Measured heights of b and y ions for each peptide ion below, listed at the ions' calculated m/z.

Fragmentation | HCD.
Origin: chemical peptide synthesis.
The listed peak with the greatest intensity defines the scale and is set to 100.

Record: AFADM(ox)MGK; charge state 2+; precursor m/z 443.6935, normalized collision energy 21
```
(204.134) 2 (y(2))
(219.113) 36 (b(2))
(290.150) 4 (b(3))
(334.641) 3 (y(6) 2+)
(335.175) 1 (y(3))
(408.175) 19 (y(7) 2+)
(482.210) 3 (y(4))
(597.237) 15 (y(5))
(668.274) 100 (y(6))
(815.343) 5 (y(7))
```

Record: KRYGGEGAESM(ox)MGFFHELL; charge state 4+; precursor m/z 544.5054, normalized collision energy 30
```
(132.102) 80 (y(1))
(245.186) 9 (y(2))
(285.203) 5 (b(2))
(346.180) 2 (b(6) 2+)
(374.690) 2 (b(7) 2+)
(394.845) 6 (b(11) 3+)
(403.216) 4 (y(6) 2+)
(410.209) 23 (b(8) 2+)
(431.727) 3 (y(7) 2+)
(457.532) 3 (b(13) 3+)
(474.730) 46 (b(9) 2+)
(497.247) 3 (y(8) 2+)
(511.287) 15 (y(4))
(518.246) 68 (b(10) 2+)
(591.764) 100 (b(11) 2+)
(601.264) 19 (b(16) 3+)
(644.279) 41 (b(17) 3+)
(657.284) 6 (b(12) 2+)
(658.356) 19 (y(5))
(681.973) 7 (b(18) 3+)
(685.795) 13 (b(13) 2+)
(805.424) 16 (y(6))
(819.411) 4 (b(8))
(832.863) 6 (b(15) 2+)
(862.446) 28 (y(7))
(948.453) 6 (b(9))
(993.486) 12 (y(8))
```

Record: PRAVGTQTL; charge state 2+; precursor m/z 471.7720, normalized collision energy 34
```
(132.102) 51 (y(1))
(233.150) 52 (y(2))
(241.148) 3 (b(5) 2+)
(254.161) 12 (b(2))
(291.672) 7 (b(6) 2+)
(325.198) 8 (b(3))
(355.701) 10 (b(7) 2+)
(406.225) 6 (b(8) 2+)
(424.267) 23 (b(4))
(481.288) 24 (b(5))
(582.336) 52 (b(6))
(710.394) 100 (b(7))
(811.442) 14 (b(8))
(845.484) 5 (y(8))
```

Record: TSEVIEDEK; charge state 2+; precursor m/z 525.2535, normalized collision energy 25
```
(147.113) 4 (y(1))
(189.087) 63 (b(2))
(276.155) 17 (y(2))
(317.158) 5 (y(5) 2+)
(318.130) 32 (b(3))
(366.692) 1 (y(6) 2+)
(391.182) 12 (y(3))
(417.198) 25 (b(4))
(431.214) 6 (y(7) 2+)
(474.730) 8 (y(8) 2+)
(520.225) 37 (y(4))
(530.282) 6 (b(5))
(633.309) 80 (y(5))
(659.325) 2 (b(6))
(732.377) 71 (y(6))
(774.352) 3 (b(7))
(861.420) 100 (y(7))
(948.452) 22 (y(8))
```

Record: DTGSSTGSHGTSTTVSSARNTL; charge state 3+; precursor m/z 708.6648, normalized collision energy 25
```
(132.102) 4 (y(1))
(217.082) 23 (b(2))
(361.135) 10 (b(4))
(374.701) 4 (y(7) 2+)
(424.235) 6 (y(8) 2+)
(474.759) 2 (y(9) 2+)
(494.702) 2 (b(11) 2+)
(503.294) 5 (y(4))
(549.215) 3 (b(6))
(574.331) 19 (y(5))
(588.742) 4 (b(13) 2+)
(639.266) 10 (b(14) 2+)
(661.363) 32 (y(6))
(688.800) 6 (b(15) 2+)
(716.363) 4 (y(14) 2+)
(732.316) 4 (b(16) 2+)
(748.395) 100 (y(7))
(788.390) 11 (y(16) 2+)
(838.914) 13 (y(17) 2+)
(847.463) 28 (y(8))
(882.430) 30 (y(18) 2+)
(889.401) 7 (b(19) 2+)
(925.946) 12 (y(19) 2+)
(946.422) 8 (b(20) 2+)
(948.511) 9 (y(9))
(954.456) 67 (y(20) 2+)
(996.946) 9 (b(21) 2+)
(1075.429) 3 (b(12))
(1176.476) 3 (b(13))
(1277.524) 4 (b(14))
```

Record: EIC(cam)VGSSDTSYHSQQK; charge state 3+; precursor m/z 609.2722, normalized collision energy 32
```
(147.113) 15 (y(1))
(243.134) 9 (b(2))
(275.171) 6 (y(2))
(403.165) 12 (b(3))
(403.230) 4 (y(3))
(489.736) 11 (y(8) 2+)
(490.262) 26 (y(4))
(547.249) 10 (y(9) 2+)
(590.765) 23 (y(10) 2+)
(627.321) 23 (y(5))
(634.281) 19 (y(11) 2+)
(662.792) 100 (y(12) 2+)
(712.326) 27 (y(13) 2+)
(790.384) 13 (y(6))
(792.341) 18 (y(14) 2+)
(877.416) 16 (y(7))
(978.464) 14 (y(8))
(1093.491) 11 (y(9))
(1180.523) 8 (y(10))
(1267.555) 4 (y(11))
(1324.576) 16 (y(12))
```

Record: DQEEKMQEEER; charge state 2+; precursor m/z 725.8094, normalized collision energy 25
```
(175.119) 9 (y(1))
(244.093) 40 (b(2))
(304.162) 44 (y(2))
(373.135) 40 (b(3))
(433.204) 8 (y(3))
(502.178) 36 (b(4))
(539.745) 12 (y(8) 2+)
(562.247) 23 (y(4))
(604.267) 30 (y(9) 2+)
(668.296) 100 (y(10) 2+)
(690.305) 27 (y(5))
(821.346) 77 (y(6))
(889.372) 10 (b(7))
(949.441) 35 (y(7))
(1018.415) 12 (b(8))
(1078.483) 23 (y(8))
(1147.457) 14 (b(9))
(1207.526) 29 (y(9))
```

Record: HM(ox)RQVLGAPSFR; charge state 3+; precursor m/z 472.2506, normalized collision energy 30
```
(175.119) 15 (y(1))
(221.105) 5 (b(3) 2+)
(253.640) 34 (y(4) 2+)
(285.134) 14 (b(4) 2+)
(322.187) 4 (y(2))
(334.668) 33 (b(5) 2+)
(391.211) 15 (b(6) 2+)
(409.219) 13 (y(3))
(419.721) 12 (b(7) 2+)
(423.745) 8 (y(8) 2+)
(455.240) 9 (b(8) 2+)
(506.272) 77 (y(4))
(547.282) 4 (b(10) 2+)
(565.825) 20 (y(10) 2+)
(569.261) 2 (b(4))
(577.309) 10 (y(5))
(634.331) 100 (y(6))
(639.343) 22 (y(11) 2+)
(668.330) 5 (b(5))
(747.415) 31 (y(7))
(846.483) 8 (y(8))
(909.472) 5 (b(8))
(974.542) 1 (y(9))
```

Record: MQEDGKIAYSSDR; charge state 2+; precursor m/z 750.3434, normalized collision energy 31
```
(175.119) 39 (y(1))
(260.106) 66 (b(2))
(377.178) 6 (y(3))
(389.149) 21 (b(3))
(464.210) 29 (y(4))
(498.759) 7 (y(9) 2+)
(504.176) 16 (b(4))
(556.273) 9 (y(10) 2+)
(561.197) 6 (b(5))
(620.794) 24 (y(11) 2+)
(627.273) 43 (y(5))
(684.823) 22 (y(12) 2+)
(689.292) 15 (b(6))
(698.310) 100 (y(6))
(802.376) 24 (b(7))
(811.394) 89 (y(7))
(873.413) 9 (b(8))
(939.489) 16 (y(8))
(996.511) 49 (y(9))
(1036.477) 8 (b(9))
(1111.538) 40 (y(10))
(1240.580) 71 (y(11))
(1325.568) 6 (b(12))
(1368.639) 5 (y(12))
```

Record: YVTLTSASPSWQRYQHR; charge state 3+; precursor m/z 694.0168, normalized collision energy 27
```
(175.119) 6 (y(1))
(263.139) 20 (b(2))
(364.187) 11 (b(3))
(629.315) 6 (y(9) 2+)
(672.831) 12 (y(10) 2+)
(708.350) 15 (y(11) 2+)
(751.866) 38 (y(12) 2+)
(802.390) 75 (y(13) 2+)
(858.932) 26 (y(14) 2+)
(887.459) 2 (y(6))
(909.456) 100 (y(15) 2+)
(958.990) 4 (y(16) 2+)
```

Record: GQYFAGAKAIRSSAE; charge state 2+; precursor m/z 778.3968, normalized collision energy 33
```
(148.060) 4 (y(1))
(186.087) 100 (b(2))
(219.098) 2 (y(2))
(349.151) 59 (b(3))
(431.243) 2 (y(8) 2+)
(495.272) 9 (y(10) 2+)
(496.219) 6 (b(4))
(530.791) 24 (y(11) 2+)
(549.263) 14 (y(5))
(567.256) 5 (b(5))
(582.320) 4 (b(11) 2+)
(604.325) 33 (y(12) 2+)
(624.278) 1 (b(6))
(662.347) 13 (y(6))
(669.352) 4 (b(13) 2+)
(685.857) 39 (y(13) 2+)
(695.315) 2 (b(7))
(704.870) 4 (b(14) 2+)
(733.384) 34 (y(7))
(749.886) 2 (y(14) 2+)
(861.479) 31 (y(8))
(894.447) 4 (b(9))
(932.516) 15 (y(9))
(989.537) 74 (y(10))
(1007.531) 1 (b(10))
(1060.575) 68 (y(11))
(1207.643) 36 (y(12))
(1370.706) 20 (y(13))
```

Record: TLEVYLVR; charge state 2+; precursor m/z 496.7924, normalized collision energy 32
```
(175.119) 12 (y(1))
(215.139) 35 (b(2))
(274.187) 6 (y(2))
(275.671) 2 (y(4) 2+)
(344.182) 10 (b(3))
(387.271) 8 (y(3))
(443.250) 1 (b(4))
(550.335) 31 (y(4))
(649.403) 37 (y(5))
(778.446) 100 (y(6))
(891.530) 4 (y(7))
```

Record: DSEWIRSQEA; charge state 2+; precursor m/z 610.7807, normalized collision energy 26
```
(203.066) 20 (b(2))
(219.098) 11 (y(2))
(332.109) 32 (b(3))
(347.156) 3 (y(3))
(434.188) 5 (y(4))
(437.706) 1 (b(7) 2+)
(445.230) 5 (y(7) 2+)
(501.736) 4 (b(8) 2+)
(509.751) 3 (y(8) 2+)
(518.188) 28 (b(4))
(553.267) 1 (y(9) 2+)
(566.257) 12 (b(9) 2+)
(590.289) 76 (y(5))
(631.272) 7 (b(5))
(703.373) 91 (y(6))
(787.373) 24 (b(6))
(874.405) 7 (b(7))
(889.453) 100 (y(7))
(1002.464) 42 (b(8))
(1018.495) 23 (y(8))
(1131.506) 5 (b(9))
```

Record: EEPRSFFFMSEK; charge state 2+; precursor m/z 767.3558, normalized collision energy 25
```
(147.113) 15 (y(1))
(259.092) 3 (b(2))
(276.155) 8 (y(2))
(363.187) 17 (y(3))
(494.228) 8 (y(4))
(512.246) 2 (b(4))
(520.745) 2 (b(8) 2+)
(586.266) 1 (b(9) 2+)
(638.313) 100 (y(10) 2+)
(641.296) 5 (y(5))
(702.834) 18 (y(11) 2+)
(746.347) 3 (b(6))
(788.365) 3 (y(6))
(893.415) 7 (b(7))
(1022.465) 4 (y(8))
(1040.484) 10 (b(8))
(1171.524) 12 (b(9))
(1258.556) 7 (b(10))
(1275.619) 2 (y(10))
(1387.599) 13 (b(11))
```